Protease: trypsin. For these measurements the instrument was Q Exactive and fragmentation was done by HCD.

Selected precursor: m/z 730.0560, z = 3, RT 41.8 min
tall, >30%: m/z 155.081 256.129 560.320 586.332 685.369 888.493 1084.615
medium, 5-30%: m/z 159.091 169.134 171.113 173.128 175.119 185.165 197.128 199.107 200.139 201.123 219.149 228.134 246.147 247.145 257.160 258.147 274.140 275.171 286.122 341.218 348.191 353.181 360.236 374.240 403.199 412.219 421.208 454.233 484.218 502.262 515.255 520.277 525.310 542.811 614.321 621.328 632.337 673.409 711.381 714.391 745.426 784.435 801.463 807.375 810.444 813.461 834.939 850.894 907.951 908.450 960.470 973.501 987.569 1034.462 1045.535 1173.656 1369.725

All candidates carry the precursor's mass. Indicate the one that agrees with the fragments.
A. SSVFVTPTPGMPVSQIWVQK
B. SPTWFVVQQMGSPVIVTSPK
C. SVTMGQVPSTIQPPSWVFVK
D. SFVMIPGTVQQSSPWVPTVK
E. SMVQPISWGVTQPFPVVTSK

A - SSVFVTPTPGMPVSQIWVQK.

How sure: 99%
Fragment matches: 275.171 y2, 374.240 y3, 560.320 y4, 673.409 y5, 801.463 y6, 888.493 y7, 987.569 y8, 1084.615 y9, 542.811 y9++, 1369.725 y12, 685.369 y12++, 834.939 y15++, 274.140 b3, 421.208 b4, 520.277 b5, 621.328 b6, 973.501 b10, 257.160 y2-H2O, 258.147 y2-NH3, 784.435 y6-NH3, 256.129 b3-H2O, 403.199 b4-H2O, 502.262 b5-H2O, 246.147 a3, 155.081 int(PG), 169.134 int(PV-CO), 171.113 int(TP-CO), 173.128 int(VT-CO), 197.128 int(PV), 199.107 int(TP), 200.139 int(VQ-CO), 201.123 int(VT), 219.149 int(VF-CO), 228.134 int(VQ), 247.145 int(VF), 286.122 int(PGM), 348.191 int(FVT), 353.181 int(PTPG), 412.219 int(PVSQ), 711.381 int(PVSQIW), 159.091 imm. W